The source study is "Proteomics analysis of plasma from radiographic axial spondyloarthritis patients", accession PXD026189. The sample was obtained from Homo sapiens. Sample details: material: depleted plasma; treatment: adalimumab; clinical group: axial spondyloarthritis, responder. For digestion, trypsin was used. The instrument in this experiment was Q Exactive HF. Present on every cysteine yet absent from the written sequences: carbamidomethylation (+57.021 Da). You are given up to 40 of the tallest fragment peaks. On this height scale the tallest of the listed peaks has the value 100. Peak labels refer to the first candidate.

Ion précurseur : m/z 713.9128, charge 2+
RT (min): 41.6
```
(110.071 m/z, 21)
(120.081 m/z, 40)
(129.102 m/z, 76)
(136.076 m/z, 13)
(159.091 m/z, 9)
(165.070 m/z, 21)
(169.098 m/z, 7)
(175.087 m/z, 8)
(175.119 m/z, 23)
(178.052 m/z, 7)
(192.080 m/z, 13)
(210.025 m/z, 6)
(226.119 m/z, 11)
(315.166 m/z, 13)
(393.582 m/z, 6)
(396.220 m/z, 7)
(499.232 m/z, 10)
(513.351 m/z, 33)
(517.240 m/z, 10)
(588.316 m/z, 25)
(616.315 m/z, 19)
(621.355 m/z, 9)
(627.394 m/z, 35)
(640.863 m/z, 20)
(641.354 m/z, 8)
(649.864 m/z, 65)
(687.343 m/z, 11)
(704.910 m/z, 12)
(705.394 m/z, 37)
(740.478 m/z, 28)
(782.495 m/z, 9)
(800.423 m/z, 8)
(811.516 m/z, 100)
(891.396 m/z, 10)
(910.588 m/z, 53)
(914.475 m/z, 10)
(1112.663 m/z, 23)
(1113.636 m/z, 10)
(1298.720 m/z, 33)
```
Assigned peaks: 513.351 [y4]; 627.394 [y5]; 740.478 [y6]; 811.516 [y7]; 910.588 [y8]; 1112.663 [y9]; 621.355 [y10++]; 1298.720 [y11]; 649.864 [y11++]; 315.166 [b3]; 517.240 [b4]; 616.315 [b5]; 687.343 [b6]; 800.423 [b7]; 914.475 [b8]; 640.863 [b11++]; 129.102 [y1-H2O]; 641.354 [y11-NH3++]; 169.098 [b2-NH3]; 499.232 [b4-H2O]; 588.316 [a5]; 704.910 [precursor-H2O++]; 705.394 [precursor-NH3++]; 159.091 [Imm-W]
Top hit: KGEW[+15.9949]VALNPLRK
Confidence in the match: 90%
PTMs: oxidation on W4
Chemical formula: C65H107N19O17
Theoretical neutral mass: 1425.8092 Da
Explained intensity: 76%
Cleavages seen: 9 of 11
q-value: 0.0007
Protein: Complement factor H (CFH, P08603)
Taxon: Homo sapiens
Neutral mass: 1425.811 Da
Order taken from the database: P9-R11